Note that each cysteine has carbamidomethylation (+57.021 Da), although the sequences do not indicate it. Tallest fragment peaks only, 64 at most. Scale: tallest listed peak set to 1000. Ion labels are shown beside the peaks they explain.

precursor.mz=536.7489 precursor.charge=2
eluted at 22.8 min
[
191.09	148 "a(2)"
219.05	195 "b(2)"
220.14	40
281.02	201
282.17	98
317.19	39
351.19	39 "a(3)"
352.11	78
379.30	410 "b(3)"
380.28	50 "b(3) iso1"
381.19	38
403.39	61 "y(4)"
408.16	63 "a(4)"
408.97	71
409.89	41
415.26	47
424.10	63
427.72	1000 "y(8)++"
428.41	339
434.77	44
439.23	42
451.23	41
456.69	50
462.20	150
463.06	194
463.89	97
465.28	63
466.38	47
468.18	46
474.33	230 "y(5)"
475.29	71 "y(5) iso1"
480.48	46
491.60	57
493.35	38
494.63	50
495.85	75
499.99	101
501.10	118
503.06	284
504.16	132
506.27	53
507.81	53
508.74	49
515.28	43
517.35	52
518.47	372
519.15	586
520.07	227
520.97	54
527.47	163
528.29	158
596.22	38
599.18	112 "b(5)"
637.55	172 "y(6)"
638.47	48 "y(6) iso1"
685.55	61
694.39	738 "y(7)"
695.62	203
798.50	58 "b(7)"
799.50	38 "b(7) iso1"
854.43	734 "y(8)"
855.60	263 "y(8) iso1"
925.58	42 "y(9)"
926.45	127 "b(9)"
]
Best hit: FACGYAQGAK
How sure: high, 99%
Elemental formula: C47H69N13O14S
Backbone bonds with an ion: 8 of 9
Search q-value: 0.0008
Order not fixed by the main ion series: G8-A9

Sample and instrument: Digestion: trypsin. The spectra were recorded on LTQ Orbitrap Elite. Fragment tolerance: 0.5 m/z.